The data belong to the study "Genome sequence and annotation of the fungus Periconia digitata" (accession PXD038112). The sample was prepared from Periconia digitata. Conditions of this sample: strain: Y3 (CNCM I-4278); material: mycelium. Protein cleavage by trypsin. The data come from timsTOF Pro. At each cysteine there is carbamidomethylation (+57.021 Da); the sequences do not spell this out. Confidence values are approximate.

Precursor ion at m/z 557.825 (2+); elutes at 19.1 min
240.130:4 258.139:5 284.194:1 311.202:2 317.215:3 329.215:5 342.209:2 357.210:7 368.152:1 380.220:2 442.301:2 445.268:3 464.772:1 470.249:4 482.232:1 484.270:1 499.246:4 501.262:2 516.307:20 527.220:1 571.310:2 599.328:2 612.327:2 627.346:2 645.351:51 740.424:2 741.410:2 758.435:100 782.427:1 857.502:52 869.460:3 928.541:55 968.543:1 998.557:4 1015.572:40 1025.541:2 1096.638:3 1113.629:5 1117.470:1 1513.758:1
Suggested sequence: VSAVIEAQGIK [99%]
Formula: C49H87N13O16
Intensity explained: 89%
Bond coverage: 9 of 10
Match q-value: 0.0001
Protein: Septin-type G domain-containing protein (PDIGIT_LOCUS3028, A0A9W4U7V6)
Position in protein: 190-200
Peak assignments:
317.22 → y3 +GIK
445.27 → y4 +Q
516.31 → y5 +A
645.35 → y6 +E
758.44 → y7 +I
857.50 → y8 +V
928.54 → y9 +A
464.77 → y9^2
1015.57 → y10 +S
258.14 → b3 +VSA
357.21 → b4 +V
599.33 → b6 +IE
968.54 → b10
627.35 → y6-H2O
740.42 → y7-H2O
741.41 → y7-NH3
998.56 → y10-NH3
240.13 → b3-H2O
329.22 → a4
284.19 → int. AVI